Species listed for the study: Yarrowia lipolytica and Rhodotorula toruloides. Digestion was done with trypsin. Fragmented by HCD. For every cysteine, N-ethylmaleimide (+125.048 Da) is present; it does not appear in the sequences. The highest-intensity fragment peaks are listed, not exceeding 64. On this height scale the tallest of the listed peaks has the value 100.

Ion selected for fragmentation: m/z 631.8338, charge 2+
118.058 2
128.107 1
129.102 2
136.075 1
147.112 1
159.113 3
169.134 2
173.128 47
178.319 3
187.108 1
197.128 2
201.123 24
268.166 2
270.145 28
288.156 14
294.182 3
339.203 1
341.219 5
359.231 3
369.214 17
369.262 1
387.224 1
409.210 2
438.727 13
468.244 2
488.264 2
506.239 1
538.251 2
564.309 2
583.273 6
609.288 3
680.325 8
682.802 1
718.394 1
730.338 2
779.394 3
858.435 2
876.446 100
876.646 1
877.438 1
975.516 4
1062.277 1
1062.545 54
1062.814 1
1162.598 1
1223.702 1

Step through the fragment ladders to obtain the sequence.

For the precursor at m/z 631.8338 in charge state 2+, the neutral mass is 1261.653 Da.

y series, read from the C-terminus, beginning at water plus a proton (19.018):
y1 147.112: +128.094 = K
y2 294.182: +147.070 = F
y3 409.210: +115.028 = D
y4 538.251: +129.041 = E
y5 609.288: +71.037 = A
y6 680.325: +71.037 = A
y7 779.394: +99.069 = V
y8 876.446: +97.052 = P
y9 975.516: +99.070 = V
y10 1062.545: +87.029 = S
Gap from the last y ion to MH+: 200.12 = possibly L/I + S, or T + V

b series read N-terminus first; origin at a proton (1.007):
b2 201.123: +200.116 = possibly L/I + S, or T + V
b3 288.156: +87.033 = S
b4 387.224: +99.068 = V

Combined: [gap 200.116]SVPVAAEDFK. These steps give only the mass of each gap.

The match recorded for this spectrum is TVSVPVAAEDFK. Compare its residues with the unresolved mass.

TV accounts for the 200.116 gap (calc. 200.116).
Total: 1261.655 Da calculated, 1261.653 Da from the precursor.

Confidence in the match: 0.99
Peak assignments: y1-H2O+ at 129.102 | y1+ at 147.112 | internal VS-CO at 159.113 | internal VP-CO at 169.134 | a2+ at 173.128 | internal VS at 187.108 | internal VP at 197.128 | b2+ at 201.123 | internal PVA at 268.166 | b3-H2O+ at 270.145 | b3+ at 288.156 | y2+ at 294.182 | internal PVAA at 339.203 | a4+ at 359.231 | b4-H2O+ at 369.214 | b4+ at 387.224 | y3+ at 409.210 | y8++ at 438.727 | internal PVAAE at 468.244 | y9++ at 488.264 | y4+ at 538.251 | internal PVAAED at 583.273 | y5+ at 609.288 | y6+ at 680.325 | y7+ at 779.394 | y8-H2O+ at 858.435 | y8+ at 876.446 | y9+ at 975.516 | y10+ at 1062.545